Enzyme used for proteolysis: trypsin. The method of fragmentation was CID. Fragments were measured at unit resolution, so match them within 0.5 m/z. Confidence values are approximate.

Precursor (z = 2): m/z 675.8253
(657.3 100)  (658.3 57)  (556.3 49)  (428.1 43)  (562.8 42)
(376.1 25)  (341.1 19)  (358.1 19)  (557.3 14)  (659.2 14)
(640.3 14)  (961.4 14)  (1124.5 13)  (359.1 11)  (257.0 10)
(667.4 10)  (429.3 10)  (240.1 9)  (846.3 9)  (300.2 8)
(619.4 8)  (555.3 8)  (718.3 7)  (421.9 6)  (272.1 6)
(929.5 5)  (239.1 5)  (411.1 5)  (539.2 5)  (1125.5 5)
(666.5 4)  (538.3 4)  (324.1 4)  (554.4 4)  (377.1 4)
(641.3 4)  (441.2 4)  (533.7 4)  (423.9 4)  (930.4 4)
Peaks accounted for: 441.2 is y3 +HER | 555.3 is y4 +N | 718.3 is y5 +Y | 846.3 is y6 +Q | 423.9 is y6^2 | 961.4 is y7 +D | 1124.5 is y8 +Y | 562.8 is y8^2 | 619.4 is y9^2 +L | 538.3 is y4-NH3 | 1125.5 is y8 isotope
Peptide candidates:
1) ILYDQYNHER (prob. 0.99)
Modifications: none
Calculated monoisotopic mass: 1349.6364 Da
Error: -0.3 ppm
Order not fixed by the main ion series: H8-R10